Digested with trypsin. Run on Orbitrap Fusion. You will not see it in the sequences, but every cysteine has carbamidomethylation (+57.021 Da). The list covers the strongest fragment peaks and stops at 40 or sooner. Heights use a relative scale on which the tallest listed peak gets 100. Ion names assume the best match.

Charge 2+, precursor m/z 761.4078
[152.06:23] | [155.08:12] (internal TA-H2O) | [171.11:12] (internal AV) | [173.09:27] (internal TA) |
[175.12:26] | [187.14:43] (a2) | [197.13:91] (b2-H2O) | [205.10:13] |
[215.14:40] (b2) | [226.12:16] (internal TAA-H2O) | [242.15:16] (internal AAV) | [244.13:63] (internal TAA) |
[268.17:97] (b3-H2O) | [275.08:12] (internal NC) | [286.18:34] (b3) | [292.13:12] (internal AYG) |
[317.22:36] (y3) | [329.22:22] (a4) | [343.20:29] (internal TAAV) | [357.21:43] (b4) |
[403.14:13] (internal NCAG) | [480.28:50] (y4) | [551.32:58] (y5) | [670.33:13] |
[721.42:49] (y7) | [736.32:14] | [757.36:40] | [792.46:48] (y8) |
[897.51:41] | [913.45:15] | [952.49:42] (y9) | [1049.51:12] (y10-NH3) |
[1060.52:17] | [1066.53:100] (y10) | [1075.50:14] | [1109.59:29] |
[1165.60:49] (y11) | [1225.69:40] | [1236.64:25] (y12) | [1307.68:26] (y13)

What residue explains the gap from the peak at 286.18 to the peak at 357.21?
Difference 71.03, in line with alanine (A) (residue mass 71.04).

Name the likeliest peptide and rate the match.
* ITAAVNCAGIAYGIK, firm, 99%

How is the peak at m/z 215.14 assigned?
The ion b2 accounts for m/z 215.14: the first 2 residues (IT), charge 1+.

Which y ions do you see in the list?
y3, y4, y5, y7, y8, y9, y10, y11, y12 and y13.

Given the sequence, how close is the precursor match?
Calculation gives m/z 761.4083, hence an error of -0.7 ppm.